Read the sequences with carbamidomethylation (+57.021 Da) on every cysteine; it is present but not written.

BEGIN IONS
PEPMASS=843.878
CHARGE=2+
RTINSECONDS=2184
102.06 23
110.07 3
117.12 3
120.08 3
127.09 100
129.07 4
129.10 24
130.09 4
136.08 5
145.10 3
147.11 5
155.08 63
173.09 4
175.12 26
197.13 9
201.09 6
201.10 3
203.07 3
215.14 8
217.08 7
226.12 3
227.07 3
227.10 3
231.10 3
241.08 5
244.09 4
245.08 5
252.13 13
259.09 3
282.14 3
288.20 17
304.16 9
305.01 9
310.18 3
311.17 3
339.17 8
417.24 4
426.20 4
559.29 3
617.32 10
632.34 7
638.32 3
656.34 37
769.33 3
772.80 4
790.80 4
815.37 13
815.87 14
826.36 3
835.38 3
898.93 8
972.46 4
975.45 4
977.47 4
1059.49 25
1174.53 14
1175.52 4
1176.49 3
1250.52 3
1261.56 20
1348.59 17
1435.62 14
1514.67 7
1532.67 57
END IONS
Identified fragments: 127.09 (a2); 155.08 (b2); 1532.67 (y14); 175.12 (y1); 1059.49 (y9); 102.06 (Imm-E); 1261.56 (y11); 1348.59 (y12); 1435.62 (y13); 815.87 (y15(2+) M+1); 1174.53 (y10); 815.37 (y15(2+)); 252.13 (b3); 617.32 (y5); 304.16 (y2); 339.17 (b4); 217.08 (internal SE); 1514.67 (y14-H2O); 201.09 (internal EA); 173.09 (internal EA-CO); 417.24 (y3); 426.20 (b5); 972.46 (y8); 203.07 (internal SD); 311.17 (a4); 282.14 (internal PPS); 227.10 (internal EP)
Call: GPPSSSDSEPEAELER (confidence 99%)
Cleavages seen: 12 of 15
Source protein: Hepatoma-derived growth factor-related protein 2 (HDGFL2, Q7Z4V5)
Observed mass: 1685.741 Da

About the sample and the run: The sample was prepared from Homo sapiens. Proteins were digested with trypsin. Fragmentation: HCD.